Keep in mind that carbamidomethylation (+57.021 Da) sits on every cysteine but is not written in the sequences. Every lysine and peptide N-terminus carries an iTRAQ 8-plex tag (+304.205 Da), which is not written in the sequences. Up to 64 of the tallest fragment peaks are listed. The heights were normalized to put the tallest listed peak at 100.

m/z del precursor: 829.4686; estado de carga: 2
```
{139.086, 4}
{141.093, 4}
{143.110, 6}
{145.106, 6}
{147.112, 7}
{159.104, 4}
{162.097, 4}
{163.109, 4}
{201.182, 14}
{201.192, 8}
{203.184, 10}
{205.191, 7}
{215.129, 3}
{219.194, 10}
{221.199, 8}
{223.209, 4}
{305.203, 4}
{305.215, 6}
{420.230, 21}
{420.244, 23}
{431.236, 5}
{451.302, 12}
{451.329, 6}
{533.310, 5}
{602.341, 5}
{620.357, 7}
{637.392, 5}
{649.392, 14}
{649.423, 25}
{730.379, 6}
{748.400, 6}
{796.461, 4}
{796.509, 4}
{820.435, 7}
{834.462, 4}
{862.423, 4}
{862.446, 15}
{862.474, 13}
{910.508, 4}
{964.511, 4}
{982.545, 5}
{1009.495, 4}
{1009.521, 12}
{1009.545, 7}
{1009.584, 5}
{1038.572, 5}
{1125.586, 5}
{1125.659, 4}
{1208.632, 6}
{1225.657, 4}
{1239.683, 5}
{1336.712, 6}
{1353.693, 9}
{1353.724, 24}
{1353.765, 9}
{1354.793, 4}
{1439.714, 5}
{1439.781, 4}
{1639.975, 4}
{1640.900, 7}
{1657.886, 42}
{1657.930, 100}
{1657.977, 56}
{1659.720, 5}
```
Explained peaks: 649.423 y3+ +PTK, 910.508 y5+ +NF, 1038.572 y6+ +Q, 420.244 b1+ +D, 620.357 b3+ +LS, 748.400 b4+ +Q, 862.446 b5+ +N, 1009.521 b6+ +F, 602.341 b3-H2O+, 834.462 a5+, 1657.930 parent+
Ranked matches:
* DLSQNFPTK (0.95)
Modified residues: only the fixed ones | Elemental formula: C60[13C]14H120N18[15N]2O22 | Matched intensity: 32% | Protein: UDP-glucose glycoprotein glucosyltransferase 1 (UGGT1, A0ABI7YAP5) | Location: 348-356 | Species: Felis catus | Precursor neutral mass: 1656.923 Da | Residues whose order the peaks leave open: L2-S3, P7-K9

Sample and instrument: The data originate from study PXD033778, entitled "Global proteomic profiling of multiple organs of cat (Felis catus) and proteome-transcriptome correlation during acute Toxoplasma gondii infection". Taxon: Felis catus. The digesting enzyme was trypsin. These spectra were measured on TripleTOF 5600.